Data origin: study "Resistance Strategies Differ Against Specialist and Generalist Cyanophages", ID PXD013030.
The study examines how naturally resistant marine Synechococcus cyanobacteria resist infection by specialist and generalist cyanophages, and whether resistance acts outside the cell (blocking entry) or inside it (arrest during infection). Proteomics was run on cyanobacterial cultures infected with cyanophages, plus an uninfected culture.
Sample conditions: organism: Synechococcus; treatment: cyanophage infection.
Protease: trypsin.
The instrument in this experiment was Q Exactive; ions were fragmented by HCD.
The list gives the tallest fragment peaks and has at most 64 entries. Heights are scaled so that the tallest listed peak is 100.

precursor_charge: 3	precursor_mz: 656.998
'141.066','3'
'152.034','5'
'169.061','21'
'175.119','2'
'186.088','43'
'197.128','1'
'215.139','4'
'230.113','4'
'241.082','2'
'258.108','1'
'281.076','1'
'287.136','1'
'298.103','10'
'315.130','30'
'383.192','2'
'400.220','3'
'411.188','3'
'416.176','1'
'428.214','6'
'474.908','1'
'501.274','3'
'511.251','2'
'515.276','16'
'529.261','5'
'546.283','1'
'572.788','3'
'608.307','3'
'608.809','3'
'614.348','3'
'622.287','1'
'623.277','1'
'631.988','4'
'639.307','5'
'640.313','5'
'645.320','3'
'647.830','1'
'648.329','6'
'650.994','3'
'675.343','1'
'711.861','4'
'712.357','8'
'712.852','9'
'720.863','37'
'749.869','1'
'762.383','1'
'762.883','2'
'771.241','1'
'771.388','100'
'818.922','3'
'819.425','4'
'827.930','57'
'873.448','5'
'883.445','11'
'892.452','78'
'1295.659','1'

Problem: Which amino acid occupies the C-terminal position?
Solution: That is arginine (R).

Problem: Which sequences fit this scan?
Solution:
1. GQELTQPADRPTSSPQTR [0.99]

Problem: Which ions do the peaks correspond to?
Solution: 169.061: b2-NH3 | 175.119: y1 | 186.088: b2 | 197.128: internal-LT-H2O | 215.139: internal-LT | 230.113: internal-TQ | 258.108: internal-QE | 287.136: a3 | 298.103: b3-NH3 | 315.130: b3 | 400.220: a4 | 411.188: b4-NH3 | 428.214: b4 | 501.274: y4 | 511.251: b5-H2O | 515.276: y9^2+ | 529.261: b5 | 572.788: y10^2+ | 608.307: y11^2+ | 608.809: y11^2+ M+1 | 639.307: b6-H2O | 650.994: precursor-H2O^3+ | 675.343: y6 | 711.861: y13-H2O^2+ | 712.357: y13-NH3^2+ | 712.852: y13-NH3^2+ M+1 | 720.863: y13^2+ | 762.383: y14-H2O^2+ | 762.883: y14-H2O^2+ M+1 | 771.388: y14^2+ | 818.922: y15-H2O^2+ | 819.425: y15-H2O^2+ M+1 | 827.930: y15^2+ | 873.448: y8 | 883.445: y16-H2O^2+ | 892.452: y16^2+

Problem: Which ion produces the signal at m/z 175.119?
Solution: The peak at m/z 175.119 is y1: the last residue (R), charge 1+.

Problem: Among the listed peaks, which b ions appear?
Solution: b2, b3, b4 and b5.

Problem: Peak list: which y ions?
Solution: y1, y4, y6, y8, y9, y10, y11, y13, y14, y15 and y16.